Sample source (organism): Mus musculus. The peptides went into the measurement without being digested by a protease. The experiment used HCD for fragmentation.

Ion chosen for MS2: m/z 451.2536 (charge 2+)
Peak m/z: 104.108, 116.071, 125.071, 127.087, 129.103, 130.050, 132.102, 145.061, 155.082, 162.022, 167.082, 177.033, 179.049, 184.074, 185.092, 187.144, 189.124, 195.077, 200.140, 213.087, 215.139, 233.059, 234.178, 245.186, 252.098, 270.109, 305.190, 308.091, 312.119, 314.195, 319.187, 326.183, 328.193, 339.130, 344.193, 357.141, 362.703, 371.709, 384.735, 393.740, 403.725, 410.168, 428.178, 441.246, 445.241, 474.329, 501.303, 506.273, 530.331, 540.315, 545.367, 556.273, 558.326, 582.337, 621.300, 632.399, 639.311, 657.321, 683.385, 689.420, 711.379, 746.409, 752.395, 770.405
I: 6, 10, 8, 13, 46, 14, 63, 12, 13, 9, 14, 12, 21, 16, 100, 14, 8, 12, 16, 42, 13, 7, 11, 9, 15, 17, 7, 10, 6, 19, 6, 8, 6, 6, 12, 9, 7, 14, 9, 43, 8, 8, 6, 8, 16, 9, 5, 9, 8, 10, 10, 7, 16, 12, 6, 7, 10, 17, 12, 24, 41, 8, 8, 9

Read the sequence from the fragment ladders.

Given a precursor m/z of 451.2536 and a charge of 2+, the neutral mass equals 900.493 Da.

Series: y; read from: C-terminus; start: water plus a proton (19.018):
y1 132.102: +113.084 = L/I
y2 245.186: +113.084 = L/I
y4 474.329: +229.143 = a gap consistent with K + T
y5 545.367: +71.038 = A
y6 632.399: +87.032 = S
y7 689.420: +57.021 = G
From the last y ion to the intact peptide (MH+): 212.08 = a gap consistent with D + P

The b ions, taken from the N-terminus, build up from a proton (1.007):
b2 213.087: +212.080 = a gap consistent with D + P
b3 270.109: +57.022 = G
b4 357.141: +87.032 = S
b5 428.178: +71.037 = A
b6 556.273: +128.095 = K
b7 657.321: +101.048 = T
b8 770.405: +113.084 = L/I
Subtract the last b ion from the whole peptide (MH+, less water): 113.08 = L/I

The steps fix <212.080>GSAKTLL, where a mass stands for residues that they leave open. Read L as L or I.

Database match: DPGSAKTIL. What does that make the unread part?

DP weighs 212.080, for the gap of 212.080.
Calculated mass 900.492 Da; observed 900.493 Da.

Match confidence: firm, 99%
Assignments: [(127.087, "int(PG-CO)"), (132.102, "y1"), (145.061, "int(GS)"), (155.082, "int(PG)"), (185.092, "a2"), (187.144, "int(TI-CO)"), (195.077, "b2-H2O"), (200.140, "int(AK)"), (213.087, "b2"), (215.139, "int(TI)"), (245.186, "y2"), (252.098, "b3-H2O"), (270.109, "b3"), (339.130, "b4-H2O"), (344.193, "int(GSAK)"), (357.141, "b4"), (384.735, "y8-H2O 2+"), (393.740, "y8 2+"), (410.168, "b5-H2O"), (428.178, "b5"), (441.246, "int(PGSAK)"), (474.329, "y4"), (545.367, "y5"), (556.273, "b6"), (632.399, "y6"), (639.311, "b7-H2O"), (657.321, "b7"), (689.420, "y7"), (752.395, "b8-H2O"), (770.405, "b8")]